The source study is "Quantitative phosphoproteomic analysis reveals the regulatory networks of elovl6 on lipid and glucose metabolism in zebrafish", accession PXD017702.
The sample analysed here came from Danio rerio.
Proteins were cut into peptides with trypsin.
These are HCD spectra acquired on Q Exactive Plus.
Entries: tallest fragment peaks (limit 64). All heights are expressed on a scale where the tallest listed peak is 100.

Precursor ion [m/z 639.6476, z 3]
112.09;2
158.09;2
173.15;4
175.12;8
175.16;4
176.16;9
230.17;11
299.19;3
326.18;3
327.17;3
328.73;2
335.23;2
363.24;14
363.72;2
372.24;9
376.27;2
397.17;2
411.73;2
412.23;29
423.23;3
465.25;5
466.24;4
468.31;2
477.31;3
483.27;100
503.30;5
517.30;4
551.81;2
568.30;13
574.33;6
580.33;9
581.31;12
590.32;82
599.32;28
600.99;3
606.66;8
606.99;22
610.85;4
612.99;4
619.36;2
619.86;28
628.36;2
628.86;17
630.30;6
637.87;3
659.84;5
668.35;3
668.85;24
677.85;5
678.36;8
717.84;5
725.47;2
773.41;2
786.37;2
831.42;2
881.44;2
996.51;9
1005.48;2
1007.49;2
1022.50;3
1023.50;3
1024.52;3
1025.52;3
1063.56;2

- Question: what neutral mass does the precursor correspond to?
  Mass (neutral) 1915.921 Da, computed as (m/z − 1.00728) × 3.

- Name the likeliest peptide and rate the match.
  (+229.16)-S(+79.97)K(+229.16)S(+79.97)PISTDPPGGR (99%)

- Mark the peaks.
  112.09 = imm. R-NH3, 158.09 = y1-NH3, 175.12 = y1, 230.17 = tag ion, 328.73 = b2-H3PO4(2+), 397.17 = b1, 412.23 = b3-H3PO4(2+), 466.24 = y5-NH3, 483.27 = y5, 517.30 = b5-H3PO4(2+), 606.99 = p-H3PO4(3+), 668.85 = b8-H3PO4(2+), 717.84 = b8(2+), 786.37 = y8, 881.44 = y9-H2O, 996.51 = y10

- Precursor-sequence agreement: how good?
  The expected m/z is 639.6477, making the error -0.1 ppm.